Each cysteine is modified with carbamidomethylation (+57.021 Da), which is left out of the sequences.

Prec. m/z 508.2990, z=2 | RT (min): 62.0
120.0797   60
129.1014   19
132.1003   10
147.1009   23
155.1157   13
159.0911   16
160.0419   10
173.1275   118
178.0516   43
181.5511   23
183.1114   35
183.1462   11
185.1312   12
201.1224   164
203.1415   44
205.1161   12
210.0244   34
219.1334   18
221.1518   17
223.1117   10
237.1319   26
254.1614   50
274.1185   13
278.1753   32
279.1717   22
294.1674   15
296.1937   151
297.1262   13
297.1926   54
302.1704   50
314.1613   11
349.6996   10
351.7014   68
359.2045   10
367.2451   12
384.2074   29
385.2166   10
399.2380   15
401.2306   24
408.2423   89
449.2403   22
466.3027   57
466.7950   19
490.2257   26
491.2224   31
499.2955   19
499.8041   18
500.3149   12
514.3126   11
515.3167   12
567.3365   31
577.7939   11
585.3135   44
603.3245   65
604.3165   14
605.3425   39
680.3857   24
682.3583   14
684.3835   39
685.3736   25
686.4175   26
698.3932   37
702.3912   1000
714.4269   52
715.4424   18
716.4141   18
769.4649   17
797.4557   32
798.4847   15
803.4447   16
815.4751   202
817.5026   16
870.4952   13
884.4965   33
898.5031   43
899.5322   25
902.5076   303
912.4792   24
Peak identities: {"205.1161": "y2", "302.1704": "y3", "449.2403": "y4", "605.3425": "y5", "702.3912": "y6", "351.7014": "y6++", "815.4751": "y7", "408.2423": "y7++", "902.5076": "y8", "201.1224": "b2", "714.4269": "b6", "898.5031": "b8", "294.1674": "y5-H2O++", "684.3835": "y6-H2O", "685.3736": "y6-NH3", "797.4557": "y7-H2O", "399.2380": "y7-H2O++", "884.4965": "y8-H2O", "183.1114": "b2-H2O", "296.1937": "b3-H2O", "173.1275": "a2", "499.2955": "prec-H2O++", "254.1614": "PR internal", "367.2451": "LPR internal", "401.2306": "PRF internal", "514.3126": "LPRF internal", "585.3135": "PRFPS internal", "120.0797": "imm F"}
Hits:
- LSLPRFPSV, confident, 99%
Modified residues: none | Formula: C48H78N12O12 | Backbone bonds with an ion: 8 of 8 | Species: Homo sapiens | Residues the ladder does not order: none

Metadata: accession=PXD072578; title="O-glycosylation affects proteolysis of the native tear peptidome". The biological material was derived from Homo sapiens. Experimental condition: material: tear fluid; extract: endogenous peptides (10 kDa filtrate). Protease: none. How were the spectra acquired? On Orbitrap Eclipse, using HCD.